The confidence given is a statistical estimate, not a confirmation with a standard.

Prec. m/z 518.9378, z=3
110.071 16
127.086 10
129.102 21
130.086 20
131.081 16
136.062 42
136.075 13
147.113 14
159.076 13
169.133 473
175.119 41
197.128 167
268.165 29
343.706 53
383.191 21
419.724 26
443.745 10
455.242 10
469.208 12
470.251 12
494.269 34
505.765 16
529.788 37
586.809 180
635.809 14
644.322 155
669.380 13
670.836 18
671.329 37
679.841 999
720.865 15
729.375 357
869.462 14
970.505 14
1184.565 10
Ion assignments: y1 = 175.12; y6^2+ = 343.71; y8^2+ = 443.75; y9^2+ = 494.27; y10^2+ = 529.79; y11^2+ = 586.81; y12^2+ = 644.32; y13^2+ = 679.84; y14^2+ = 729.38; b2 = 197.13; b3 = 268.17; b4 = 383.19; y6-NH3 = 669.38; y8-NH3 = 869.46; y9-NH3 = 970.51; y12-NH3^2+ = 635.81; y13-H2O^2+ = 670.84; y13-NH3^2+ = 671.33; y14-NH3^2+ = 720.87; a2 = 169.13
Interpretation: PVADNATAEGRAINR (confidence 99%)
PTMs: none | Molecular formula: C63H107N23O23 | Theoretical neutral mass: 1553.7910 Da | Share of listed intensity explained: 91% | Backbone bonds with an ion: 9 of 14 | Species: Pseudomonas aeruginosa | Neutral mass: 1553.792 Da | Order taken from the database: A8-E9, G10-N14

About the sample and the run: In terms of species, the sample is from Pseudomonas aeruginosa PAO1. Sample conditions: strain: PAO1; genotype: overexpression of pfkA-pfkB-pfpC (KKP) from pHERD20T; treatment: L-arabinose induction; medium: LB with ampicillin. Cleaved with trypsin. Tandem mass spectra were obtained on Q Exactive HF by means of HCD fragmentation.